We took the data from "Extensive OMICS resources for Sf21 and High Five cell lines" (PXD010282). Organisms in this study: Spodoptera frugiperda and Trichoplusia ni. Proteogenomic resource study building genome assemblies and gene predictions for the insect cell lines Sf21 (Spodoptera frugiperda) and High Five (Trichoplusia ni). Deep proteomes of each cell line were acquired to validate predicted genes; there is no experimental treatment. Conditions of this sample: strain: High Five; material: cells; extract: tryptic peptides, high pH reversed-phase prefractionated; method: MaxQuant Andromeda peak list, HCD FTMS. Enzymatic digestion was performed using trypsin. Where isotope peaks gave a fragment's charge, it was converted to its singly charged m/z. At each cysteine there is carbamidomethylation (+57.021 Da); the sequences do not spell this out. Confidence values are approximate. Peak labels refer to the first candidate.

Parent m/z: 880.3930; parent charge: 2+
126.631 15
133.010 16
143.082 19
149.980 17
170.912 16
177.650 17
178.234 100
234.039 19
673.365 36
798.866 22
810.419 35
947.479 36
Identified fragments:
y(7): 673.37
y(14) 2+: 798.87
y(8): 810.42
y(9): 947.48
Putative IDs:
#1 YDYQQDHHSGPASVR 90%
PTMs: none
Mass error: +0.2 ppm
Bonds covered: 4 of 14
Measured neutral mass: 1758.771 Da
Residues the ladder does not order: D2-D6, S9-R15